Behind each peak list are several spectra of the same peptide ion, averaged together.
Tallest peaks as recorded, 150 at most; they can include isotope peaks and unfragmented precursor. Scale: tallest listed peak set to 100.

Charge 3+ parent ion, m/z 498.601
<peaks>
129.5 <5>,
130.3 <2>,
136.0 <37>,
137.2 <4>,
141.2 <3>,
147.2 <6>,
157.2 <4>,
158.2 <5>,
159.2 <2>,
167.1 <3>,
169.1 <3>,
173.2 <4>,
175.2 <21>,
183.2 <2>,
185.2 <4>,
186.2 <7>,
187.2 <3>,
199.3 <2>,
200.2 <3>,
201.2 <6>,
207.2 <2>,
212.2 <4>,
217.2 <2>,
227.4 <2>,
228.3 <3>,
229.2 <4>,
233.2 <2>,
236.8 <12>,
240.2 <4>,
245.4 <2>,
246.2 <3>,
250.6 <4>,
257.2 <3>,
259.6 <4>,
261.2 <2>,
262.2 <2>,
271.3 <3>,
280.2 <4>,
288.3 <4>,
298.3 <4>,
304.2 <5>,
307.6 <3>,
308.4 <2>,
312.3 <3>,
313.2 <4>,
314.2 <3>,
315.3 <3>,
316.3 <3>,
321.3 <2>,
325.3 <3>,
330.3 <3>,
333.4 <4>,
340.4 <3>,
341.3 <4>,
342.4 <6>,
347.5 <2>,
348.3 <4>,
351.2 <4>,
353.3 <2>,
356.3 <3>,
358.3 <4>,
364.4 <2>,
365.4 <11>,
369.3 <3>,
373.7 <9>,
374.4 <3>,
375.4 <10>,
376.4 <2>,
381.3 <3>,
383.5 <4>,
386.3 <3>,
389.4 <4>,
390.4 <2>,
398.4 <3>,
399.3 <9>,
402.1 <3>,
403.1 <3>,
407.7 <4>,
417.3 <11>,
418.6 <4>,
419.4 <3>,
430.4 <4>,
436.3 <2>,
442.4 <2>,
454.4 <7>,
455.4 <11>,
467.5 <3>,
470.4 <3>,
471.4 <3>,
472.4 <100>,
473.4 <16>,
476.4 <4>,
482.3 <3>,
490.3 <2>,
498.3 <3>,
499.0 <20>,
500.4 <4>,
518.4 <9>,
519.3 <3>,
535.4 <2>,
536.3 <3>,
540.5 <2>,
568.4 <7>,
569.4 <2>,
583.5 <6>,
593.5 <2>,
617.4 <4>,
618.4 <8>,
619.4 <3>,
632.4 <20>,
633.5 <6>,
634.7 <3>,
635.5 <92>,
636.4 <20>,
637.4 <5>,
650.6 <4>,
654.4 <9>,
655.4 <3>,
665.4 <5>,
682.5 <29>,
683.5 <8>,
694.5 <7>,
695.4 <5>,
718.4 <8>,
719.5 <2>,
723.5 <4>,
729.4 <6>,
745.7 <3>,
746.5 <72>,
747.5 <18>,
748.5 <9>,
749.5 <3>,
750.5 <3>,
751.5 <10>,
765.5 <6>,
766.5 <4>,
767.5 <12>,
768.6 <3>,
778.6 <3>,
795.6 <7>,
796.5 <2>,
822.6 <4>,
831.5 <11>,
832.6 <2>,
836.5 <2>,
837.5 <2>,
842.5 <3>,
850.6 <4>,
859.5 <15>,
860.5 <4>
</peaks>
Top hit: RM(ox)LTNNIYPSIR
Chance of being right: 0.99
Other candidates: none in contention
Modified residues: oxidation on M2; Theoretical neutral mass: 1492.7820 Da; Residues the ladder does not order: R1-M2
Identified fragments:
mz,ion
136.0,Imm-Y
175.2,y1
236.8,y4²⁺
288.3,y2
304.2,b2
373.7,b6²⁺
375.4,y3
376.4,y3 isotope
399.3,b3-H2O
417.3,b3
455.4,y4-NH3
472.4,y4
473.4,y4 isotope
518.4,b4
519.3,b4 isotope
618.4,y5-NH3
619.4,y5-NH3 isotope
632.4,b5
633.5,b5 isotope
635.5,y5
636.4,y5 isotope
746.5,b6
747.5,b6 isotope
859.5,b7
860.5,b7 isotope

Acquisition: Sample: Zea mays. Ion dissociation was performed by HCD. Low-resolution MS/MS; allow 0.5 m/z on fragment masses.